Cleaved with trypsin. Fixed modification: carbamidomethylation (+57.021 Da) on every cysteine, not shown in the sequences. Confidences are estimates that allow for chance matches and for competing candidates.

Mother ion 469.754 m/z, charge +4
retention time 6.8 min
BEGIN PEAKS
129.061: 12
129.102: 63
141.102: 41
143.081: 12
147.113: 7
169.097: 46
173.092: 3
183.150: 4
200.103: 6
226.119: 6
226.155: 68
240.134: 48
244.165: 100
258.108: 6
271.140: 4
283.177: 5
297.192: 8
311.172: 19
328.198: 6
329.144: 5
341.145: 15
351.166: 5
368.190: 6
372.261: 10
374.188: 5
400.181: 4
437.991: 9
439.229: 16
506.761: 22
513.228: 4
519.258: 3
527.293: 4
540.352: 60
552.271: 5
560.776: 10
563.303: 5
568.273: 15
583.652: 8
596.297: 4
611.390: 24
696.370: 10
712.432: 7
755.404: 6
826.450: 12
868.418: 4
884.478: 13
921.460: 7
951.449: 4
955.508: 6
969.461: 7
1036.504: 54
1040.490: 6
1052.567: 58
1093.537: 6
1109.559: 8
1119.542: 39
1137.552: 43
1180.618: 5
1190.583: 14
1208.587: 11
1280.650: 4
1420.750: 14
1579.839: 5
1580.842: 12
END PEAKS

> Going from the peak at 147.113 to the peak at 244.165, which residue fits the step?
Subtraction gives 97.052, which matches the residue mass of proline (P) (97.053).

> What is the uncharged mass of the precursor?
By the relation M = (m/z − 1.00728) × 4, M is 1874.987 Da.

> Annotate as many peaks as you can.
147.11	y1
244.17	y2
372.26	y3
540.35	y5
611.39	y6
712.43	y7
884.48	y9
955.51	y10
1052.57	y11
1579.84	y16
527.29	y16(3+)
226.12	b3
368.19	b5
439.23	b6
129.10	y1-H2O
226.16	y2-H2O
1420.75	y14-NH3
240.13	int. APA
271.14	int. AAQ
297.19	int. KPA
311.17	int. APAA
329.14	int. AQE
341.15	int. PAGD
400.18	int. AAQE
513.23	int. PAGDTA
568.27	int. PAAAQE

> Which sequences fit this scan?
GAPAAAQEKPAGDTAAPKPK
How sure: firm, 99%
Other candidates: none in contention

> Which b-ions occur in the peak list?
b3, b5 and b6.

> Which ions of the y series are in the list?
y1, y2, y3, y5, y6, y7, y9, y10, y11 and y16.